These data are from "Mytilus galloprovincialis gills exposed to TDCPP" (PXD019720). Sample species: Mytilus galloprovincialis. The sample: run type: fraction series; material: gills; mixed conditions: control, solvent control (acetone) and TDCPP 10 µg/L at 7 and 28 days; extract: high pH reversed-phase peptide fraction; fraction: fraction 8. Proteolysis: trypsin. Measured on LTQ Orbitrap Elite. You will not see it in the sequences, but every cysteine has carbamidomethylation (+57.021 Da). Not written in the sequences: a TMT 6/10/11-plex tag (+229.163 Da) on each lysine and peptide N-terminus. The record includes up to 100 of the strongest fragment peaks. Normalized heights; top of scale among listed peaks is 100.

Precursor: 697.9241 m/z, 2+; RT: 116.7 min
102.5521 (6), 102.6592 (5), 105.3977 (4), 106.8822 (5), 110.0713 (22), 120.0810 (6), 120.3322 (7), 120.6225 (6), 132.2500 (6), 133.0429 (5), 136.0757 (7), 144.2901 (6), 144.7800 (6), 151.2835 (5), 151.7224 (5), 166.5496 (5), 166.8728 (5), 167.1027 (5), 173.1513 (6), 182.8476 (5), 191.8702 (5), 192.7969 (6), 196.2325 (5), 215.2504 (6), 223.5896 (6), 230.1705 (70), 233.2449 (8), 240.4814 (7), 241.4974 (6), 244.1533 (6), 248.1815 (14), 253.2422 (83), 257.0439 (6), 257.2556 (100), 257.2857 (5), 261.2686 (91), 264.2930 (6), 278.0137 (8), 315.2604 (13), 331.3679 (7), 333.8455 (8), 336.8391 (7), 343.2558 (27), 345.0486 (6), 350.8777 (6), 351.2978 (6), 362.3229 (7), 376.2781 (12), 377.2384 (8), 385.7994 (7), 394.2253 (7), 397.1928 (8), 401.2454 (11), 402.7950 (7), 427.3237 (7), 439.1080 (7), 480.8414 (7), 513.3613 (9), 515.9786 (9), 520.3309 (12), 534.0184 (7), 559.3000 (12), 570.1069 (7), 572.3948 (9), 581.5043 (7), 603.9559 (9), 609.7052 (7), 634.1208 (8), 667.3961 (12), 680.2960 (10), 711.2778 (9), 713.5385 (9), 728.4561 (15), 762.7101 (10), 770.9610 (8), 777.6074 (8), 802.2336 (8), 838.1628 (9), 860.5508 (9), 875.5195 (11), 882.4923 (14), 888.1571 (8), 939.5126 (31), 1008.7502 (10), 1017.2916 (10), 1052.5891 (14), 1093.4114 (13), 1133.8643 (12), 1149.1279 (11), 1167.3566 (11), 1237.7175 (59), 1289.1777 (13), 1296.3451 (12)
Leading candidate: IIGSQFGSK
Probability correct: 0.99
Formula: C58[13C]8H109N13[15N]2O17
Precursor mass error: +0.1 ppm
Backbone bonds with an ion: 6 of 8
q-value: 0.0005
Source protein: Stalled ribosome sensor GCN1-like N-terminal domain-containing protein (MGAL_10B058950, A0A8B6DES8)
Position in protein: 305-313
Precursor neutral mass: 1393.834 Da
Fragment matches:
- y1, 376.2781
- y3, 520.3309
- y4, 667.3961
- y6, 882.4923
- y7, 939.5126
- y8, 1052.5891
- b1, 343.2558
- b3, 513.3613
- b5, 728.4561
- b6, 875.5195
- a1, 315.2604
- immonium F, 120.0810
- cleaved tag, 230.1705